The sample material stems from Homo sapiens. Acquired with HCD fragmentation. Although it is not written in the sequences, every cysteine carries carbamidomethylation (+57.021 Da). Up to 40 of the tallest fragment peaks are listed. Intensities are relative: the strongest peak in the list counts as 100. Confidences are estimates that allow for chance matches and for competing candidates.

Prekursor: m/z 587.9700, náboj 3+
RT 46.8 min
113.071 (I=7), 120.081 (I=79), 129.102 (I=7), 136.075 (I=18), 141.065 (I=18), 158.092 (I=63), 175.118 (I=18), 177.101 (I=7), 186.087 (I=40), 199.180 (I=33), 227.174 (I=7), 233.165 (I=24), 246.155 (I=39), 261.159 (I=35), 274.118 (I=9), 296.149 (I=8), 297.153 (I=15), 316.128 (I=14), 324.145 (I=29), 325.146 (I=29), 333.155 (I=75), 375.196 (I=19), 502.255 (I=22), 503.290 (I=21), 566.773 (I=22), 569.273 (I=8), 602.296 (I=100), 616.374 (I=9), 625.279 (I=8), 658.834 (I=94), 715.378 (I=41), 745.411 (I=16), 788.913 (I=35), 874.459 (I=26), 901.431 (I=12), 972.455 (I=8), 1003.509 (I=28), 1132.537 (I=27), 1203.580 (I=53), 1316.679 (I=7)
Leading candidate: NAFLIAEEEELKEAR (0.99)
Formula: C77H124N20O27
Precursor error: -3.6 ppm
Organism: Homo sapiens
Measured neutral mass: 1760.888 Da
Stretches of unproven order: N1-A2
What each peak is:
113.071 (I=7) "unassigned", 120.081 (I=79) "imm F", 129.102 (I=7) "unassigned", 136.075 (I=18) "unassigned", 141.065 (I=18) "unassigned", 158.092 (I=63) "a2", 175.118 (I=18) "y1", 177.101 (I=7) "unassigned", 186.087 (I=40) "b2", 199.180 (I=33) "LI-CO internal", 227.174 (I=7) "LI internal", 233.165 (I=24) "FL-CO internal", 246.155 (I=39) "y2", 261.159 (I=35) "FL internal", 274.118 (I=9) "unassigned", 296.149 (I=8) "unassigned", 297.153 (I=15) "unassigned", 316.128 (I=14) "b3-NH3", 324.145 (I=29) "unassigned", 325.146 (I=29) "unassigned", 333.155 (I=75) "b3", 375.196 (I=19) "y3", 502.255 (I=22) "y8++", 503.290 (I=21) "y4", 566.773 (I=22) "y9++", 569.273 (I=8) "unassigned", 602.296 (I=100) "y10++", 616.374 (I=9) "y5", 625.279 (I=8) "unassigned", 658.834 (I=94) "y11++", 715.378 (I=41) "y12++", 745.411 (I=16) "y6", 788.913 (I=35) "y13++", 874.459 (I=26) "y7", 901.431 (I=12) "unassigned", 972.455 (I=8) "unassigned", 1003.509 (I=28) "y8", 1132.537 (I=27) "y9", 1203.580 (I=53) "y10", 1316.679 (I=7) "y11"